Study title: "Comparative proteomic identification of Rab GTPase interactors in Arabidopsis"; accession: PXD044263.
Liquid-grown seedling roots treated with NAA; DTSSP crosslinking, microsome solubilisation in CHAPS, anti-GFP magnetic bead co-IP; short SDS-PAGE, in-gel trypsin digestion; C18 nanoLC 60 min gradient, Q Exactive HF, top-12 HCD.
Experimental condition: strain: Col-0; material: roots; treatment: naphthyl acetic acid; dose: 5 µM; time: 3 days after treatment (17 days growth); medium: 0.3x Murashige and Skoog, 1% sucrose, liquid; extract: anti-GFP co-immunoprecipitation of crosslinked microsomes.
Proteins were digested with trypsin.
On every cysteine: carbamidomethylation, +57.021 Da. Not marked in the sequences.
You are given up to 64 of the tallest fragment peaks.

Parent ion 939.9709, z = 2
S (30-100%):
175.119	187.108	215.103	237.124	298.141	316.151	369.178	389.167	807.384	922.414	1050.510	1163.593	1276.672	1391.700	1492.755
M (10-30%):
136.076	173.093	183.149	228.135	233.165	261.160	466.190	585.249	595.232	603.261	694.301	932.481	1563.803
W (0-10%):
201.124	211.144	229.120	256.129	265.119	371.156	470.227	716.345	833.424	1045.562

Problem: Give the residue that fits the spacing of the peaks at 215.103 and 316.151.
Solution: The separation is 101.048, consistent with threonine (T) at residue mass 101.048.

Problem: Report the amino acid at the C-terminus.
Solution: Arginine [R].

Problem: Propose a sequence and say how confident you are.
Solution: DVTATDILKDLVEMCR
How sure: confident, 99%
Lower-ranked matches: none close

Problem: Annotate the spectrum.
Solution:
y9 1163.593
y8 1050.510
y7 922.414
y6 807.384
a2 187.108
b2 215.103
b3-H2O 298.141
y11 1391.700
b4-H2O 369.178
y12 1492.755
y10 1276.672
b3 316.151
internal TATD 389.167
y1 175.119
y3 466.190
y5 694.301
internal TA 173.093
y4 595.232
y13 1563.803
b6 603.261
b6-H2O 585.249
internal VT 201.124
b7 716.345
internal DI 229.120
b5-H2O 470.227

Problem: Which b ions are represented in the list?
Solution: b2, b3, b6 and b7.

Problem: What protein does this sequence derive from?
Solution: Vacuolar protein sorting-associated protein 35C (VPS35C, A8R7K9), residues 117 to 132 (shared; other genes: 2).

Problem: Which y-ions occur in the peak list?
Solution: y1, y3, y4, y5, y6, y7, y8, y9, y10, y11, y12 and y13.